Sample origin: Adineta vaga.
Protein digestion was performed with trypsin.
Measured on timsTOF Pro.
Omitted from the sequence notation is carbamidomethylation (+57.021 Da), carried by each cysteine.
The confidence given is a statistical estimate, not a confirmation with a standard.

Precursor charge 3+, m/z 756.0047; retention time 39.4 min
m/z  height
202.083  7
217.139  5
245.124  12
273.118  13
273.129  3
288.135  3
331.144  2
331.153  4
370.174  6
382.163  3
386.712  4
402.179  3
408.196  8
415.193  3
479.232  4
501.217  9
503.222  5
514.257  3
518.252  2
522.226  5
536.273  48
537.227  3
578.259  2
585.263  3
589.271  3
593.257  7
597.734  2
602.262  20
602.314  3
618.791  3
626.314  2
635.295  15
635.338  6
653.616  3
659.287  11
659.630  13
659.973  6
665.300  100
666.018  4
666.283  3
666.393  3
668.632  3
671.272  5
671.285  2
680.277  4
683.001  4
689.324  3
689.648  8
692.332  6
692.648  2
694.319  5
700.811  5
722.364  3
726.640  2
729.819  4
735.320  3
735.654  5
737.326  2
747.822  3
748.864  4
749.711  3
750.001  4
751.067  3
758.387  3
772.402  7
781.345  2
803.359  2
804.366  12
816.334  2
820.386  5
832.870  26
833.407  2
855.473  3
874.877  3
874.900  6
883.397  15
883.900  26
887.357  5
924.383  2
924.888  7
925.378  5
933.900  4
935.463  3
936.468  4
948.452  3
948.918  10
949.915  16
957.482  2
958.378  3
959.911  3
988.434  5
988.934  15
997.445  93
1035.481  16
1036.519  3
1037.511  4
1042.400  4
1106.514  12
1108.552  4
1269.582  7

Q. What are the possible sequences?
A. SGGAPMTGPCNEATYHVPYEK
Est. probability: 0.99

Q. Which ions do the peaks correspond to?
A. 202.083 (b3), 245.124 (a4), 273.118 (b4), 370.174 (b5), 402.179 (internal TYH), 501.217 (b6), 536.273 (y4), 602.262 (b7), 618.791 (y10^2+), 635.338 (y5), 659.287 (b8), 750.001 (precursor-H2O^3+), 772.402 (y6), 804.366 (y13^2+), 816.334 (b16^2+), 832.870 (y14^2+), 874.877 (y15-NH3^2+), 883.397 (y15^2+), 883.900 (y15^2+ iso1), 935.463 (y7), 948.918 (y16^2+), 988.434 (y17-H2O^2+), 988.934 (y17-NH3^2+), 997.445 (y17^2+), 1036.519 (y8)

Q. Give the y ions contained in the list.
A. y4, y5, y6, y7, y8, y10, y13, y14, y15, y16 and y17.

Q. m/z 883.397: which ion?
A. m/z 883.397 is due to y15^2+, that is, the last 15 residues (TGPCNEATYHVPYEK), charge 2+.

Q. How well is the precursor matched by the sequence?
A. Taking 756.0016 as the calculated m/z, the error equals +4.1 ppm.

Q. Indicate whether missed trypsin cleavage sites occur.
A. No.